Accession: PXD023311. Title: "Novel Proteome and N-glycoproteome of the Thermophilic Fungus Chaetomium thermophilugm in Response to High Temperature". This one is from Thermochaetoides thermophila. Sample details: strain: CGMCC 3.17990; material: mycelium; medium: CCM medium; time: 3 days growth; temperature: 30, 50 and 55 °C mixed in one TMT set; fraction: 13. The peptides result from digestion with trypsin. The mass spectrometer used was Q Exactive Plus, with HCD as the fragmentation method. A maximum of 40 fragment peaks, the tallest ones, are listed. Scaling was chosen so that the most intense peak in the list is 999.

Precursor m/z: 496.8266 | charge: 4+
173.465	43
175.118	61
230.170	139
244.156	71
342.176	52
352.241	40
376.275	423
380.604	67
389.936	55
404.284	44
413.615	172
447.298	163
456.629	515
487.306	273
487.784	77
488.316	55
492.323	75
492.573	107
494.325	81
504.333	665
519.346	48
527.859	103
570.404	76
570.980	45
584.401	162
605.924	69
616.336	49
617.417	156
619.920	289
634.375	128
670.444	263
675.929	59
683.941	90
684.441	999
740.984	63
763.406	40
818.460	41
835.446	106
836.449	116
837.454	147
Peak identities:
ion	m/z
y1	376.275
y2	504.333
y3	617.417
b5(2+)	527.859
b5(3+)	352.241
b6(2+)	584.401
b6(3+)	389.936
b7(2+)	619.920
b7(3+)	413.615
b8(2+)	684.441
b8(3+)	456.629
b9(2+)	740.984
b9(3+)	494.325
y2-NH3	487.306
y2-NH3(2+)	244.156
b5-NH3(2+)	519.346
b8-NH3(2+)	675.929
parent-H2O(4+)	492.323
parent-NH3(4+)	492.573
whole tag	230.170
Peptide: (tmt)-RK(tmt)PLTLAEIQK(tmt)
Confidence in the match: secure, 99%
Mods: a TMT 6/10/11-plex tag on the N-terminus, a TMT 6/10/11-plex tag on K2 and a TMT 6/10/11-plex tag on K11 | Elemental formula: C82[13C]12H165N20[15N]3O22 | Mass error: -2.0 ppm | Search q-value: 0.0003 | Source protein: AMMECR1 domain-containing protein (CTHT_0017190, G0S2G9) | Taxon: Chaetomium thermophilum | Precursor neutral mass: 1983.277 Da | Order not fixed by the main ion series: R1-T5